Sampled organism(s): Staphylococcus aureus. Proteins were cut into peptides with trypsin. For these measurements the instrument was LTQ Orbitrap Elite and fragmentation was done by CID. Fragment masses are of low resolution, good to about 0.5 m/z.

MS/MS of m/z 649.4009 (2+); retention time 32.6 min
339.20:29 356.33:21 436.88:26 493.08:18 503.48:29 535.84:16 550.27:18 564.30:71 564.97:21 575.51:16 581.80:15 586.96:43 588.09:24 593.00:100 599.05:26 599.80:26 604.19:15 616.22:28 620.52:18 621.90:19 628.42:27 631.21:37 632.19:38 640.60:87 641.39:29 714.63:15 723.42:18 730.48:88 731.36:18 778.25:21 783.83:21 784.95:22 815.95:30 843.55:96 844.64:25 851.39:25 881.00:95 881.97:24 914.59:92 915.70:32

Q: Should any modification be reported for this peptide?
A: No, there is none to report.

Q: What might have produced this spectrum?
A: IGGGVAINLSKLR
Match probability: 99%

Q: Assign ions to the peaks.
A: a5 356.33, y4 503.48, y10²⁺ 535.84, b7-H2O 550.27, y11²⁺ 564.30, y12²⁺ 593.00, parent-H2O²⁺ 640.60, y6 730.48, y6 13C 731.36, y7 843.55, y7 13C 844.64, y8 914.59, y8 13C 915.70

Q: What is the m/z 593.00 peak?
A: m/z 593.00 is labelled y12²⁺, which refers to the last 12 residues (GGGVAINLSKLR), charge 2+.